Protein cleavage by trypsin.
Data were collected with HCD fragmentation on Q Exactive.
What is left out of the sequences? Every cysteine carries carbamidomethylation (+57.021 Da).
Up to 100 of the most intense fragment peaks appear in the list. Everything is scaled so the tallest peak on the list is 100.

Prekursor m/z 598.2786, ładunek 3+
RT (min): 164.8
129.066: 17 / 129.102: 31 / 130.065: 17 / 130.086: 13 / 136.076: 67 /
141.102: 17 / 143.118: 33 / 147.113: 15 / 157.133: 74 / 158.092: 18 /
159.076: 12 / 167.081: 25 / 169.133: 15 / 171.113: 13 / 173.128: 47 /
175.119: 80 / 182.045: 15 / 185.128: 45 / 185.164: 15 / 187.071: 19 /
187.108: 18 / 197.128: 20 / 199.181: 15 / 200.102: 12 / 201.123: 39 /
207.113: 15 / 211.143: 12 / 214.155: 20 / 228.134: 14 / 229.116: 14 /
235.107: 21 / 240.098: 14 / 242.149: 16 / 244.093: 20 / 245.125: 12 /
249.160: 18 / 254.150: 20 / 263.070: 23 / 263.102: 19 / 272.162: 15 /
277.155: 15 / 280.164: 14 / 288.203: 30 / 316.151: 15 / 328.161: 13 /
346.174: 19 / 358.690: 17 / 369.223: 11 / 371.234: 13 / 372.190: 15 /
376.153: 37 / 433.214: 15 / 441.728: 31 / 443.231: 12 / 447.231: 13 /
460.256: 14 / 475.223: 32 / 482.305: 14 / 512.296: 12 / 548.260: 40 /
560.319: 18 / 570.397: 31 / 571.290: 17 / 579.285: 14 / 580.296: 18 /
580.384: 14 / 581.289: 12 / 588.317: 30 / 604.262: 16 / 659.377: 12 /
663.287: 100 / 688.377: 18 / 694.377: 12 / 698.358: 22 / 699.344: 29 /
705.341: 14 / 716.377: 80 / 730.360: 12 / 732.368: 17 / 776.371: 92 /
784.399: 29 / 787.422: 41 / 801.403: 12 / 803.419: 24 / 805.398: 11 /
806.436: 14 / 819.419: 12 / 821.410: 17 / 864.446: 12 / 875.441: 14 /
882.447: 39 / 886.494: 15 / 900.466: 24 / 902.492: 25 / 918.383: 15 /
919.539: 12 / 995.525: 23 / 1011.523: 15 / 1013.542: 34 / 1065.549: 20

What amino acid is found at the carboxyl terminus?
Arginine, R.

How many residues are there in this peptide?
16 residues in total.

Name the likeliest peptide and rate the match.
DM[Oxidation]LVEAGADVLDNQMR [0.99]

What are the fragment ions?
y1-NH3 at 158.092; y1 at 175.119; int(AGA) at 200.102; int(GAD) at 244.093; b2 at 263.070; b3 at 376.153; b4 at 475.223; y4 at 548.260; b5 at 604.262; y5 at 663.287; y6 at 776.371; y7 at 875.441; b9 at 918.383

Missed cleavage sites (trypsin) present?
Zero.

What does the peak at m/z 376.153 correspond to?
m/z: 376.153 | Ion: b3 | Description: the first 3 residues (DML), charge 1+

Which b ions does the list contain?
b2, b3, b4, b5 and b9.